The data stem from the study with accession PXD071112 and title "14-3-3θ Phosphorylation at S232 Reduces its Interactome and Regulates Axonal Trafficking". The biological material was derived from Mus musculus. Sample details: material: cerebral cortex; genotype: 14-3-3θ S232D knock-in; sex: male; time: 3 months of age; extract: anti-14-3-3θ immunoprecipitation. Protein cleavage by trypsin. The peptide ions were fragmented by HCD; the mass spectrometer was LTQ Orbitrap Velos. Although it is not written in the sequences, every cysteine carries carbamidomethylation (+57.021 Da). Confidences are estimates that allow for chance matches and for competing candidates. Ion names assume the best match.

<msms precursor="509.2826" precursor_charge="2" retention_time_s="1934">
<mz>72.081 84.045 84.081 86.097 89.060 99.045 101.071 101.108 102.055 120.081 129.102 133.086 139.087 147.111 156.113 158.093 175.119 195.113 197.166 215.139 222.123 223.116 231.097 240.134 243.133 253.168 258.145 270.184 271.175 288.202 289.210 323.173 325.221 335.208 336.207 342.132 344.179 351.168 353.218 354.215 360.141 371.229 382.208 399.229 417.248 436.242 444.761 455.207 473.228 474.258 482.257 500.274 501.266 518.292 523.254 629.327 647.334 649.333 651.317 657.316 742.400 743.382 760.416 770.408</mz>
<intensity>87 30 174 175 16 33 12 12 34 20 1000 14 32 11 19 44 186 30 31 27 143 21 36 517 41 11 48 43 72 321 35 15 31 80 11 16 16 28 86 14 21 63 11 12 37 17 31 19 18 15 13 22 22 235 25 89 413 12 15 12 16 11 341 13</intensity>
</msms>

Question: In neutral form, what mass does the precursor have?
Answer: By the relation M = (m/z − 1.00728) × 2, M is 1016.551 Da.

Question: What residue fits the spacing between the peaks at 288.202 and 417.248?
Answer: The gap comes to 129.046. The residue that fits is glutamate (E), residue mass 129.043.

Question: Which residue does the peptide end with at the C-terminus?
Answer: R, arginine.

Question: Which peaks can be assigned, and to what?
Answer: 175.119 = y1, 288.202 = y2, 417.248 = y3, 518.292 = y4, 647.334 = y5, 760.416 = y6, 444.761 = y7++, 258.145 = b2, 371.229 = b3, 500.274 = b4, 158.093 = y1-NH3, 271.175 = y2-NH3, 501.266 = y4-NH3, 629.327 = y5-H2O, 436.242 = y7-NH3++, 240.134 = b2-H2O, 353.218 = b3-H2O, 482.257 = b4-H2O, 102.055 = a1, 215.139 = internal-IE-CO, 231.097 = internal-ET, 243.133 = internal-IE, 342.132 = internal-ETE-H2O, 344.179 = internal-IET, 360.141 = internal-ETE, 84.045 = Imm-E-H2O, 84.081 = Imm-K-NH3, 86.097 = Imm-L/I, 101.108 = Imm-K

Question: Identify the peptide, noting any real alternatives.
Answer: EKIETELR
Match confidence: 90%

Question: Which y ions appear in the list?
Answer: y1, y2, y3, y4, y5, y6 and y7.

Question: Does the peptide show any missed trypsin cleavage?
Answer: 1, located after K2.